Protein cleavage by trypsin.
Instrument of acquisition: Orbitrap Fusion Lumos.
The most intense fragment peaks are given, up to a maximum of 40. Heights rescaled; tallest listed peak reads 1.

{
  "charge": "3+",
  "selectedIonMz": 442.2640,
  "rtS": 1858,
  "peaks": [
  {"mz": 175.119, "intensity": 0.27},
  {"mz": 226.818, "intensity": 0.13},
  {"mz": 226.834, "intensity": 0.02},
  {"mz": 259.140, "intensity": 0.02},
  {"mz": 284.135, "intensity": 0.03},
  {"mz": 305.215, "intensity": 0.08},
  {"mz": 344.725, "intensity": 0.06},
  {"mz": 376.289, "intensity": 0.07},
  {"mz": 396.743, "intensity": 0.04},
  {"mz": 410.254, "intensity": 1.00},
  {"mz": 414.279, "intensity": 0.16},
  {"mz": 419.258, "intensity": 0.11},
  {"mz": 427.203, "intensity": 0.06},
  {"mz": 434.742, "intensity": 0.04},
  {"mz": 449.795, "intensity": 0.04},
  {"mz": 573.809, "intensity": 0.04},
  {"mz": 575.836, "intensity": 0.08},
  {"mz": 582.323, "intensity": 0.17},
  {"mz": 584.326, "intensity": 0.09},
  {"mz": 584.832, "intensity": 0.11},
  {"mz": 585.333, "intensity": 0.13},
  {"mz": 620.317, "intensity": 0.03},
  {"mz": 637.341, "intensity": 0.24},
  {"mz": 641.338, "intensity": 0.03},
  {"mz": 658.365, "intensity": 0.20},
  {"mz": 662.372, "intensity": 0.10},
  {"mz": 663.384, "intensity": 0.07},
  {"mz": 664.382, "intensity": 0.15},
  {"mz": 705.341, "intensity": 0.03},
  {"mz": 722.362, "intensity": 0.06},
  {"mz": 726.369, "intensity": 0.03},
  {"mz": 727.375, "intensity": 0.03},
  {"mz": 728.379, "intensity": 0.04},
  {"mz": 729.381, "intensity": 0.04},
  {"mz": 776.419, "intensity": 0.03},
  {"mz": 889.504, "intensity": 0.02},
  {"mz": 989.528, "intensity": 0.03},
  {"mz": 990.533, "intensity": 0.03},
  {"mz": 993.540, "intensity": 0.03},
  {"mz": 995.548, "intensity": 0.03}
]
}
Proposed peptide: [TMTpro]-NIRPLHDR
Est. probability: 0.95
Monoisotopic mass: 1323.7696 Da
Precursor error: +0.4 ppm
Backbone bonds with an ion: 4 of 7
Precursor neutral mass: 1323.770 Da
What each peak is: 175.12 -> y1, 305.22 -> cleaved tag, 344.73 -> b3++, 419.26 -> b1, 427.20 -> y3, 449.80 -> b5++, 575.84 -> b7++, 620.32 -> y5-NH3, 637.34 -> y5, 776.42 -> y6-NH3, 889.50 -> y7-NH3